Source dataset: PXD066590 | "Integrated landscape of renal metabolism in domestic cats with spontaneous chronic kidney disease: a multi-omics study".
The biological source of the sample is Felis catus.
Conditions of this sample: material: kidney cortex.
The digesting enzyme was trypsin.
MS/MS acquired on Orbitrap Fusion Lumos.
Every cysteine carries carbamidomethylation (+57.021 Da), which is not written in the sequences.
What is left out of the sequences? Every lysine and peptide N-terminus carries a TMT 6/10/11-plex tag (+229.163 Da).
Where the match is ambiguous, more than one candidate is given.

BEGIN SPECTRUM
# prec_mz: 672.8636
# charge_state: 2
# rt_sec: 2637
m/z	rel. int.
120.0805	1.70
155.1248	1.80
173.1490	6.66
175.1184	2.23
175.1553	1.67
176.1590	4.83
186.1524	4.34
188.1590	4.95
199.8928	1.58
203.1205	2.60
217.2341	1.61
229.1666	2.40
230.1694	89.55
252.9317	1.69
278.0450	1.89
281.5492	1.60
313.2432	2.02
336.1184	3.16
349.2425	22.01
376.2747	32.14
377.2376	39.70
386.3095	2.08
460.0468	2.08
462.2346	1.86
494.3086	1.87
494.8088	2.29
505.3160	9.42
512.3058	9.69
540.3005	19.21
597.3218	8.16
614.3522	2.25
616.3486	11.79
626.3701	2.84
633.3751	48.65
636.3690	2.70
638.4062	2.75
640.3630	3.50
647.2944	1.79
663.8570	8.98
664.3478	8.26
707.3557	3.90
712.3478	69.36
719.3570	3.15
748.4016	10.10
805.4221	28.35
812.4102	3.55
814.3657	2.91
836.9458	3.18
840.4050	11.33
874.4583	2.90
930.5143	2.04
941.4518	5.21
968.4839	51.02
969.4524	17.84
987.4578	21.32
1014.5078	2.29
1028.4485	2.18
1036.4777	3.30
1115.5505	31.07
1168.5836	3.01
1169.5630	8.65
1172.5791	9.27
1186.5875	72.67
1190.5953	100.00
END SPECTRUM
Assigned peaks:
- 376.2747: y1 +K
- 505.3160: y2 +E
- 633.3751: y3 +Q
- 748.4016: y4 +D
- 805.4221: y5 +G
- 968.4839: y6 +Y
- 377.2376: b1 +F
- 540.3005: b2 +Y
- 597.3218: b3 +G
- 712.3478: b4 +D
- 840.4050: b5 +Q
- 969.4524: b6 +E
- 616.3486: y3-NH3
- 349.2425: a1
- 512.3058: a2
- 812.4102: a5
- 941.4518: a6
- 663.8570: precursor-H2O++
- 664.3478: precursor-NH3++
- 336.1184: int YGD
- 120.0805: imm(F)
- 230.1694: whole tag
Assignment: FYGDQEK (confident)
Mods: only the fixed ones
Matched intensity: 60%
Backbone bonds with an ion: 6 of 6
Protein: Calreticulin (CALR, A0ABI8ARZ6)
Protein positions: 56-62
Neutral mass: 1343.713 Da